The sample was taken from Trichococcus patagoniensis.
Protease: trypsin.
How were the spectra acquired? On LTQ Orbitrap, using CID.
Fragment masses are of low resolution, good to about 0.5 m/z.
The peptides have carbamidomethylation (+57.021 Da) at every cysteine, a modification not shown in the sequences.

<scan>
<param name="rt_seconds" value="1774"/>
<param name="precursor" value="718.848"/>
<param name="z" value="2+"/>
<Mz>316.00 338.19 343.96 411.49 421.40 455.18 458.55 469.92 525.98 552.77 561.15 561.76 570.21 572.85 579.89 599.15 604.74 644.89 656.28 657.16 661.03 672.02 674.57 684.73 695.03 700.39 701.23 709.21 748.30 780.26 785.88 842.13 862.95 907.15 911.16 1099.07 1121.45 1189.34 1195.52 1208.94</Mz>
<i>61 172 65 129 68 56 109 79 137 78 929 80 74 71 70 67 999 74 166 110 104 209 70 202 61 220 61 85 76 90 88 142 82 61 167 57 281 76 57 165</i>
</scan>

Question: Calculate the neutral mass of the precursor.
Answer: With 1.00728 as the proton mass, (m/z − 1.00728) × 2 = 1435.681 Da.

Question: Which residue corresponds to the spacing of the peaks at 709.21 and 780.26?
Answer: Difference 71.05, in line with alanine (A) (residue mass 71.04).

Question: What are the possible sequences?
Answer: DISPLMANGEAYR - 99%

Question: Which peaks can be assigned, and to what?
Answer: b_3 at 316.00; y_2 at 338.19; b_5 at 525.98; y_10²⁺ at 561.15; y_11²⁺ at 604.74; y_6 at 709.21; y_7 at 780.26; b_8 at 842.13; y_8 at 911.16; y_10 at 1121.45

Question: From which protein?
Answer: Adenine phosphoribosyltransferase (apt, A0A2T5IKA8), residues 22 to 34.

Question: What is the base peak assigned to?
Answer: m/z 604.74 = y_11²⁺; the last 11 residues (SPLMANGEAYR), charge 2+.

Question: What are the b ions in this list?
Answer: b3, b5 and b8.

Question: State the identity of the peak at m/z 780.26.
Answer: m/z 780.26 is assigned as y_7, that is, the last 7 residues (ANGEAYR), charge 1+.